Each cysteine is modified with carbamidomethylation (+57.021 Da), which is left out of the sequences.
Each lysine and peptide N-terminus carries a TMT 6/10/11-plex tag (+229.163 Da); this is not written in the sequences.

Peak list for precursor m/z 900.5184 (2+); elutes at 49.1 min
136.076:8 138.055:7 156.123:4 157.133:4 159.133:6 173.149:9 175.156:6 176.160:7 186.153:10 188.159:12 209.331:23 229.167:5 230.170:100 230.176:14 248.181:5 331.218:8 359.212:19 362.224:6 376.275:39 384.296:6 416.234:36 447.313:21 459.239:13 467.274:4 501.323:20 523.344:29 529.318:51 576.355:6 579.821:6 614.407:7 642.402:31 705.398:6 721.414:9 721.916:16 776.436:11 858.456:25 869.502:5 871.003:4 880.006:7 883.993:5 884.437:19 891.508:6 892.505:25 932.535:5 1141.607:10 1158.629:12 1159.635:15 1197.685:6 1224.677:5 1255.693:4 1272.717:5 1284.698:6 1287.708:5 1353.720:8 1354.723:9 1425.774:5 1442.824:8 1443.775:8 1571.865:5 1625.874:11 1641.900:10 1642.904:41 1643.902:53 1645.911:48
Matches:
1) EGILPERAEEAK (0.99)
Modifications: only the fixed ones | Molecular formula: C73[13C]8H136N18[15N]2O25 | Precursor error: +1.5 ppm | Explained intensity: 48% | Protein's organism: Homo sapiens
Identified fragments: 230.170 whole tag, 331.218 a1, 359.212 b1, 376.275 y1, 416.234 b2, 447.313 y2, 501.323 a3, 529.318 b3, 576.355 y3, 579.821 y8++, 614.407 a4, 642.402 b4, 705.398 y4, 721.414 y11++, 721.916 y11++ M+1, 776.436 y5, 891.508 prec-H2O++, 932.535 y6, 1141.607 y8-NH3, 1158.629 y8, 1159.635 y8 M+1, 1224.677 b9, 1353.720 b10, 1354.723 b10 M+1

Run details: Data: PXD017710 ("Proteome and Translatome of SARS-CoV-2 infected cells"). Sample organism: Homo sapiens. Sample conditions: run type: fraction series; material: cells; fraction: 2. enzyme=trypsin. Fragmentation was carried out by HCD, with Q Exactive HF as the instrument.